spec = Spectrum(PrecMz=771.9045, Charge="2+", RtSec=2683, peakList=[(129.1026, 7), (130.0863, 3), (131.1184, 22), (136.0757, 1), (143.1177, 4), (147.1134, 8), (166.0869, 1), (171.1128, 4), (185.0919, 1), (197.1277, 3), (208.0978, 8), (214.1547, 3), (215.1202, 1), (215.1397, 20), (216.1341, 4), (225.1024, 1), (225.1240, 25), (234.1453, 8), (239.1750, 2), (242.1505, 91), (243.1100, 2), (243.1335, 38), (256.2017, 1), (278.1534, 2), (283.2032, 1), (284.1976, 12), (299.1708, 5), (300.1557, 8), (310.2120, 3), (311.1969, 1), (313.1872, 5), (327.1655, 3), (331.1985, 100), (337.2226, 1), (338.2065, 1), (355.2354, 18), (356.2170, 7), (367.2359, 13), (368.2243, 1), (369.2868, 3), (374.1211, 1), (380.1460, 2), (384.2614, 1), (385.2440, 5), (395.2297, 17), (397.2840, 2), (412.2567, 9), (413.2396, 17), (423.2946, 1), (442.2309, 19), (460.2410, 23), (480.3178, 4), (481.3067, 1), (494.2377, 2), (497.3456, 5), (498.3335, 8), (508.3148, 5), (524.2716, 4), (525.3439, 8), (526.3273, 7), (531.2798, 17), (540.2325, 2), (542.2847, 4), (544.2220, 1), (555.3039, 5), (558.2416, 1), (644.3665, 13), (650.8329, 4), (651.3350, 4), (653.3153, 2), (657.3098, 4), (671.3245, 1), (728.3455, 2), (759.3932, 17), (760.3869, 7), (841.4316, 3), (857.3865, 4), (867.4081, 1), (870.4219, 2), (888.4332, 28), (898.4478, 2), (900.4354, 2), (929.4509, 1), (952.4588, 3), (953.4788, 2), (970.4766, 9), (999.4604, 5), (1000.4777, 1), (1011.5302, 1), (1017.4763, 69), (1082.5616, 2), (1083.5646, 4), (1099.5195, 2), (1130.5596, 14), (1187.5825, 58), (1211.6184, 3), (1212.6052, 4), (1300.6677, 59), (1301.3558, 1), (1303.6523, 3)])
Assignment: LQLGIEEDLAEPSK at M+1, fairly high, 90%
Modified residues: none
Molecular formula: C67H112N16O25
Calculated monoisotopic mass: 1540.7985 Da
Intensity explained: 81%
From protein: Ubiquitin carboxyl-terminal hydrolase 48 (USP48, Q86UV5)
Order not fixed by the main ion series: L1-Q2
Identified fragments: 129.10 = y1-H2O, 130.09 = y1-NH3, 143.12 = int(LG-CO), 147.11 = y1, 171.11 = int(LG), 185.09 = int(PS), 214.15 = a2, 215.14 = int(IE-CO), 216.13 = y2-H2O, 225.12 = b2-NH3, 234.15 = y2, 242.15 = b2, 243.13 = int(IE), 284.20 = int(LGI), 299.17 = int(QLG), 300.16 = int(GIE), 313.19 = y3-H2O, 331.20 = y3, 337.22 = b3-H2O, 338.21 = b3-NH3, 355.24 = b3, 374.12 = int(EED), 384.26 = a4, 395.23 = b4-NH3, 412.26 = b4, 413.24 = int(LGIE), 442.23 = y4-H2O, 460.24 = y4, 497.35 = a5, 508.31 = b5-NH3, 525.34 = b5, 531.28 = y5, 644.37 = y6, 650.83 = y12^2+, 651.34 = y12^2+ isotope, 759.39 = y7, 870.42 = y8-H2O, 888.43 = y8, 898.45 = b8, 999.46 = y9-H2O, 1011.53 = b9, 1017.48 = y9, 1130.56 = y10, 1187.58 = y11, 1211.62 = b11, 1300.67 = y12

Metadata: The origin of the sample is Homo sapiens. Protease for the digest: trypsin. How were the ions fragmented? By HCD.